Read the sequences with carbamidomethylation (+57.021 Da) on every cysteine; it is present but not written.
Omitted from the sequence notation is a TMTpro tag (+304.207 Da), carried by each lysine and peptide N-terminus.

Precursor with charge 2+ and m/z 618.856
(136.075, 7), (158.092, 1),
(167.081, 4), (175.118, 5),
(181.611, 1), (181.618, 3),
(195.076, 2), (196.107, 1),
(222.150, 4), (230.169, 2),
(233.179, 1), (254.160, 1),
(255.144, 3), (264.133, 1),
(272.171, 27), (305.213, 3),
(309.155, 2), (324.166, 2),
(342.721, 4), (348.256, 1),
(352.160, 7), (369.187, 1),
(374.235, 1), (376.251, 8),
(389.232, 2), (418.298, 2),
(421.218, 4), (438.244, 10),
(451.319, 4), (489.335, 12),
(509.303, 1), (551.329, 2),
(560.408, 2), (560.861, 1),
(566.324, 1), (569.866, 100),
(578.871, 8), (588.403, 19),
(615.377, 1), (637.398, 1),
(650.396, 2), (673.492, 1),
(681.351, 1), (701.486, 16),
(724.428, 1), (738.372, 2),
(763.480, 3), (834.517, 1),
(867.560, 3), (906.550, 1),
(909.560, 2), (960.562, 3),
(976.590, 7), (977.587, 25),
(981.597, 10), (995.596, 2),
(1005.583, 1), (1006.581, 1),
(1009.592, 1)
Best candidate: ALVLPS(+79.97)PR - very strong
Mods: phosphorylation on S6
Chemical formula: C47[13C]7H95N12[15N]2O16P
Explained intensity: 63%
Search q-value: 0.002
From protein: DNA ligase 1 (LIG1, P18858)
Species: Homo sapiens
Observed mass: 1235.697 Da
Fragment ions: y1-NH3 158.092; y1 175.118; y2-H2O 254.160; y2-NH3 255.144; y2 272.171; whole tag 305.213; a1 348.256; b1 376.251; y4-H3PO4 438.244; b2 489.335; y5-H3PO4 551.329; a3 560.408; prec-H3PO4^2+ 569.866; b3 588.403; y6-H3PO4 650.396; a4 673.492; b4 701.486; y7-H3PO4 763.480; b6-H3PO4 867.560

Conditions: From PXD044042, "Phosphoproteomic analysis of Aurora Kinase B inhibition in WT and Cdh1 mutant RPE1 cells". Sampled organism(s): Homo sapiens. Conditions of this sample: strain: RPE1; material: cells; tmt mix: wild type and Cdh1 mutant, barasertib and untreated. Proteolysis was carried out with trypsin. Acquired on Orbitrap Eclipse with HCD.